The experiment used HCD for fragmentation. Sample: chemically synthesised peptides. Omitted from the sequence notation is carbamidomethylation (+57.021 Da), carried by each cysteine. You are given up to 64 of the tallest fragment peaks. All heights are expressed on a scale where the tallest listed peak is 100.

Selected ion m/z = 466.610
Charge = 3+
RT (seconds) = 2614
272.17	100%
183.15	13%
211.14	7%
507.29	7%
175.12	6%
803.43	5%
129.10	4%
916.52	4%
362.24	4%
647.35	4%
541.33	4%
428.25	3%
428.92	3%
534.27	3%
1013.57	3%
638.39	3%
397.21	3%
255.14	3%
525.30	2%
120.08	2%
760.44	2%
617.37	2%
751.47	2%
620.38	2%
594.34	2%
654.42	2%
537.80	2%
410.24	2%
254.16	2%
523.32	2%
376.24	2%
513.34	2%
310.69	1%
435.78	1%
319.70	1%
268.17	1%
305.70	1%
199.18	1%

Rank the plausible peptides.
LPLGEKLLFDPR
Match confidence: almost certain, 99%

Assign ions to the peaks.
| m/z | ion |
|---|---|
| 272.17 | y2 |
| 183.15 | a2 |
| 211.14 | b2 |
| 175.12 | y1 |
| 647.35 | y5 |
| 428.25 | LGEK internal |
| 428.92 | y11^3 |
| 534.27 | y4 |
| 638.39 | b6 |
| 397.21 | PLGE internal |
| 255.14 | y2-NH3 |
| 525.30 | PLGEK internal |
| 120.08 | F immonium |
| 760.44 | y6 |
| 751.47 | b7 |
| 620.38 | b6-H2O |
| 594.34 | y10^2 |
| 537.80 | y9^2 |
| 254.16 | y2-H2O |
| 376.24 | b7^2 |
| 310.69 | b6-H2O^2 |
| 319.70 | b6^2 |
| 268.17 | PLG internal |